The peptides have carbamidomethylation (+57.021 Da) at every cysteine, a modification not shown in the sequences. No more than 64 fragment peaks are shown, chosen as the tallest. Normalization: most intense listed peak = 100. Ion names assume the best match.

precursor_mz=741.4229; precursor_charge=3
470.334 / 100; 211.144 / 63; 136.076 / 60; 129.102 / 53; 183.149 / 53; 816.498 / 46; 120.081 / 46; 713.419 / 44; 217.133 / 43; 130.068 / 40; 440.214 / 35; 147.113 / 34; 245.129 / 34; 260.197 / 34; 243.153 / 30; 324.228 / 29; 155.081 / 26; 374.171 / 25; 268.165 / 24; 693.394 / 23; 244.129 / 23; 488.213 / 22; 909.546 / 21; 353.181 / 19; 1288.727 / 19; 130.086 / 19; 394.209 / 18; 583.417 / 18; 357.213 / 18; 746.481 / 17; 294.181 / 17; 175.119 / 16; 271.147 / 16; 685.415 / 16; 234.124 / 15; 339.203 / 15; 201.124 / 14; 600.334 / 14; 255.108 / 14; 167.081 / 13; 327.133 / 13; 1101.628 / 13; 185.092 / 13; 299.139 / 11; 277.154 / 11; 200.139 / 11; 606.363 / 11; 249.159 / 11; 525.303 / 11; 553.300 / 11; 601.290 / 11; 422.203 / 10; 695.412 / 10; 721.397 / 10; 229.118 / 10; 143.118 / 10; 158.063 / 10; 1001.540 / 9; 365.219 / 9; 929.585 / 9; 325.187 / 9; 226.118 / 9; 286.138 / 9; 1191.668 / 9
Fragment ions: imm(F) (120.081), y1-H2O+ (129.102), y1-NH3+ (130.086), imm(Y) (136.076), y1+ (147.113), b2-H2O+ (226.118), b2+ (244.129), y2+ (260.197), int(GIP) (268.165), int(LPL) (324.228), b3-H2O+ (339.203), b3+ (357.213), int(PFE) (374.171), y4+ (470.334), int(PFEN) (488.213), b5-H2O+ (525.303), int(LYYL) (553.300), y5+ (583.417), b6+ (600.334), b7-H2O+ (695.412), b7+ (713.419), y6+ (746.481), y7+ (909.546)
Candidates:
* KDISVGIPFENLYYLPLLK: secure
Mods: none
Calculated monoisotopic mass: 2221.2398 Da
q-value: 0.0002
Species: Treponema denticola
Precursor neutral mass: 2221.247 Da
Order taken from the database: K1-D2, S4-G6, P8-L12, P16-L17

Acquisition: This one is from Treponema denticola ATCC 35405. Sample conditions: strain: ATCC 35405. Proteolytic enzyme: trypsin. Analysis was carried out on Q Exactive.